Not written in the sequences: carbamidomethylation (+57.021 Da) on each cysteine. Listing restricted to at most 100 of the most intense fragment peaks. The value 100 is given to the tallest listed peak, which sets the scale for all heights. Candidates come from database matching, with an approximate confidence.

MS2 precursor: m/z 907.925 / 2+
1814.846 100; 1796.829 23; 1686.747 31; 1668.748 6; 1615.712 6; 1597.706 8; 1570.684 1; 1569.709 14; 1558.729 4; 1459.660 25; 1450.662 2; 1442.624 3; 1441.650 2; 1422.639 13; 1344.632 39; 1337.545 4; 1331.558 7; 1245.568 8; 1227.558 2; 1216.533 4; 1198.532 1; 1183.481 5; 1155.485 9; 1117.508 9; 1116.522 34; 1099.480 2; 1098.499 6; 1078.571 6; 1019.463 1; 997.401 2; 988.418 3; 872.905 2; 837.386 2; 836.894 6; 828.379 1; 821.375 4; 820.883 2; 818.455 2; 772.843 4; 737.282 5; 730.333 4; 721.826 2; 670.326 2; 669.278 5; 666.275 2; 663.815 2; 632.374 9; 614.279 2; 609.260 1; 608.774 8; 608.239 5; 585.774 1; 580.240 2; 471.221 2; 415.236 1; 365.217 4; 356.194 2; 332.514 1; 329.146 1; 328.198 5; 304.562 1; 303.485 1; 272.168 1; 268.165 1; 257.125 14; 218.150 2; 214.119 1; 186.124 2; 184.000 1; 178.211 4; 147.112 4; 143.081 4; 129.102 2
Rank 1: AANVDVEPYWPGLFAK and a calcium ion in place of two protons (+37.947 Da), position not fixed by the fragments [good]
Measured neutral mass: 1813.835 Da
Explained peaks: 129.102 = y1-H2O, 143.081 = b2, 147.112 = y1, 218.150 = y2, 257.125 = b3, 268.165 = internal PGL, 328.198 = a4, 329.146 = internal NVD, 356.194 = b4, 365.217 = y3, 415.236 = internal PGLF, 471.221 = b5, 614.279 = y10-H2O++, 632.374 = y6, 663.815 = y11-H2O++, 721.826 = y12-NH3++, 730.333 = y12++, 737.282 = b7, 818.455 = y7, 828.379 = y14-NH3++, 836.894 = y14++, 997.401 = b9, 1078.571 = y9, 1155.485 = a10, 1183.481 = b10, 1227.558 = y10-H2O, 1245.568 = y10, 1337.545 = b12, 1344.632 = y11, 1441.650 = y12-H2O, 1442.624 = y12-NH3, 1459.660 = y12, 1558.729 = y13, 1569.709 = a14, 1597.706 = b14, 1668.748 = b15, 1814.846 = parent

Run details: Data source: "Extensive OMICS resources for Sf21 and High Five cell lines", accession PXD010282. Species in the dataset: Spodoptera frugiperda and Trichoplusia ni. Sample conditions: strain: High Five; material: cells; extract: tryptic peptides, high pH reversed-phase prefractionated; method: MaxQuant Andromeda peak list, HCD FTMS. Enzymatic digestion was performed using trypsin. Peaks come from MaxQuant's processed lists, in which most multiply charged fragments are given as 1+.